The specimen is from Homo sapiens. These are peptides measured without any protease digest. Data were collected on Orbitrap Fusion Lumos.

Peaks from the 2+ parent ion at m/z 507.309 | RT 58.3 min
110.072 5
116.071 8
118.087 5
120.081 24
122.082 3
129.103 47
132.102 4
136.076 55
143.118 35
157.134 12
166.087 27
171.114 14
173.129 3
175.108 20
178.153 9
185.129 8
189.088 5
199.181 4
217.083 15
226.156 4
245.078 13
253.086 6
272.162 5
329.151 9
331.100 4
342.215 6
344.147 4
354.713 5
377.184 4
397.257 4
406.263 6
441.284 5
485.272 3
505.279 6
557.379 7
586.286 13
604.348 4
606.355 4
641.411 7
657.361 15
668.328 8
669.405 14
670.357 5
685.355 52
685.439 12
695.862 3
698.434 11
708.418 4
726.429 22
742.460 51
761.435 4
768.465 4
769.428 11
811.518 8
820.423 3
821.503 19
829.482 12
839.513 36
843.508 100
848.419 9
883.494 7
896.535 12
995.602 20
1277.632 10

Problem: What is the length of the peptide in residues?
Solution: Its length is 10 residues.

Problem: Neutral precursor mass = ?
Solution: Taking the proton mass 1.00728 off the m/z and then multiplying by 2 gives 1012.603 Da.

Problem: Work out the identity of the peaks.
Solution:
* 118.087 = y1
* 175.108 = y2
* 557.379 = y5
* 685.439 = y6
* 742.460 = y7
* 843.508 = y8
* 171.114 = b2
* 272.162 = b3
* 726.429 = b7
* 839.513 = b8
* 896.535 = b9
* 708.418 = b7-H2O
* 354.713 = b7-H2O²⁺
* 821.503 = b8-H2O
* 143.118 = a2
* 698.434 = a7
* 811.518 = a8

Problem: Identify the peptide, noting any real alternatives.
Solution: GLTGQRLLGV
Certainty: high, 99%